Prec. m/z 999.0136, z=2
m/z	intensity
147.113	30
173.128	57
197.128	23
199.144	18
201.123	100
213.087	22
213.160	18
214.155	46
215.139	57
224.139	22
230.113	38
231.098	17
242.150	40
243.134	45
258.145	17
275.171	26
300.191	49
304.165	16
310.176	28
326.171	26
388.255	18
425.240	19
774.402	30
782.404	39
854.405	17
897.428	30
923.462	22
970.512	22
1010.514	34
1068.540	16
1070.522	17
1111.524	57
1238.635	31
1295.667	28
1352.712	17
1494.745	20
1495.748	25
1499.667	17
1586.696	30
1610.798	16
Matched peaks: 147.113 y1 +K | 275.171 y2 +Q | 854.405 y7 | 1068.540 y9 +LT | 1238.635 y11 +GL | 1295.667 y12 +G | 242.150 b2 +QI | 258.145 y2-NH3 | 224.139 b2-H2O | 425.240 b4-NH3 | 214.155 a2
Rank 1: QIVTEMGGLLTAMDYVQK (confidence 0.90)
Modifications: none
Intensity explained: 24%
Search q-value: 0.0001
Protein match: Signal transducer and activator of transcription (stat3, A0A8C4NU05)
Location: 217-234
Observed mass: 1996.013 Da

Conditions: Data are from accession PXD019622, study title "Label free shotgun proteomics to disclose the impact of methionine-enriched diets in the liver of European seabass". The sample is from Dicentrarchus labrax. Sample details: material: liver; time: 85 days of feeding. Digestion of the proteins employed trypsin. Run on Q Exactive.